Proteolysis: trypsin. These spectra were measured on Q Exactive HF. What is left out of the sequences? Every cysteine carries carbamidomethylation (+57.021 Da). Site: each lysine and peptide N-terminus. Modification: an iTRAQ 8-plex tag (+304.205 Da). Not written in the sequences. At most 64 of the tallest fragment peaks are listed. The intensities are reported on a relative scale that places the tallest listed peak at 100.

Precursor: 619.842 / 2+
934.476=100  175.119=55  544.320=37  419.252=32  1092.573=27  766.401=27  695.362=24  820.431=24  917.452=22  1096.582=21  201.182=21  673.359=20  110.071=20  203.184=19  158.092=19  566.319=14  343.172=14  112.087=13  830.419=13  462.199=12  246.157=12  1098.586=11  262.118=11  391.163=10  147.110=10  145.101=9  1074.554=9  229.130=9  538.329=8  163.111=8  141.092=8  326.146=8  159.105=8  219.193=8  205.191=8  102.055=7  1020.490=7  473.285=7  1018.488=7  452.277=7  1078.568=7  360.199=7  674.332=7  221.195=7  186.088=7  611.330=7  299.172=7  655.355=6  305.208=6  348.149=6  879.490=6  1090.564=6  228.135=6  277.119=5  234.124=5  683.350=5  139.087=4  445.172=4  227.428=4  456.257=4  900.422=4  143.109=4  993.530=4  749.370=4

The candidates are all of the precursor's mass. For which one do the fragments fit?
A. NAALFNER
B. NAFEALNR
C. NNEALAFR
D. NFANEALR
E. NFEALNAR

Answer: E
Match counts for b and y ions: 3 for A, 5 for B, 3 for C, 5 for D and 13 for E.

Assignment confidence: near certain
Assigned peaks:
175.119: y1
544.320: y5
419.252: b1
766.401: b4
695.362: b3
820.431: y7
673.359: y6
158.092: y1-NH3
566.319: b2
343.172: y3-NH3
112.087: R-NH3 immonium
246.157: y2
229.130: y2-NH3
538.329: a2
102.055: E immonium
473.285: y4
360.199: y3
186.088: int. NA
611.330: parent-NH3^2+
299.172: int. ALN
655.355: y6-H2O
879.490: b5
228.135: int. LN
277.119: int. FE
456.257: y4-NH3
993.530: b6
749.370: b4-NH3